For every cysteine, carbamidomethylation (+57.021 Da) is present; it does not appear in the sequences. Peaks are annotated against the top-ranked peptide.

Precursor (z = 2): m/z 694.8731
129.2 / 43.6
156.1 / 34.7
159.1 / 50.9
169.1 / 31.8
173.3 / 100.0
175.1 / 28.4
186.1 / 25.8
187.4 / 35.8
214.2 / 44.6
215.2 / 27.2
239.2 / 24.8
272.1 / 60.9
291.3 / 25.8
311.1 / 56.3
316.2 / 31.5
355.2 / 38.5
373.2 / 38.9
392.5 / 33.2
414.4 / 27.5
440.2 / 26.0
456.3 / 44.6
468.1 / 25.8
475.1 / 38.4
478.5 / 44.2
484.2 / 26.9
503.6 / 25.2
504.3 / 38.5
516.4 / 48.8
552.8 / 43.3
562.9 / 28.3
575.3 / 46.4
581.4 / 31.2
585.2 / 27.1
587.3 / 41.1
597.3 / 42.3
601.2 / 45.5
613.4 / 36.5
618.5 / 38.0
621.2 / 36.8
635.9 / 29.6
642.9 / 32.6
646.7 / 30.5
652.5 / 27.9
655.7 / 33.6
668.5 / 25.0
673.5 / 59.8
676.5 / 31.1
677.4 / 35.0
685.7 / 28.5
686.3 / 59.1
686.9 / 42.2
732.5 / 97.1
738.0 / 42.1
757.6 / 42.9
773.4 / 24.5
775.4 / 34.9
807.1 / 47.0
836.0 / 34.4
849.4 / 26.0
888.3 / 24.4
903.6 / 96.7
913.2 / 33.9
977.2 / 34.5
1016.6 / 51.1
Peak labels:
y(1)	175.1
y(4)	504.3
y(5)	575.3
y(8)	903.6
y(9)	1016.6
b(3)	272.1
b(4)	373.2
b(4)-H2O	355.2
precursor-H2O++	685.7
Sequence: SIATIEQAAVETR
P(correct): 98%
PTMs: none; Elemental formula: C58H101N17O22; Matched intensity: 17%; Backbone bonds with an ion: 6 of 12; Protein match: Phosphate acetyltransferase (KEC54_00255, A0AAX3WIA1); Residues: 2-14; Neutral mass: 1387.732 Da

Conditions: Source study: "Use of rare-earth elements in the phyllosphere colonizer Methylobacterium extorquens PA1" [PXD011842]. Taxonomy: Methylorubrum extorquens PA1. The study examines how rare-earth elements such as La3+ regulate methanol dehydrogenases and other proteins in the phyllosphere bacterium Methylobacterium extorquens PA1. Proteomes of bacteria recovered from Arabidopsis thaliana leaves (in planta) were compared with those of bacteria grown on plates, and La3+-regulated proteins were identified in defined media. The protein sample was treated with trypsin for digestion. Instrument used: Orbitrap Fusion. Fragmentation used: HCD. Expect fragment mass errors of up to 0.5 m/z.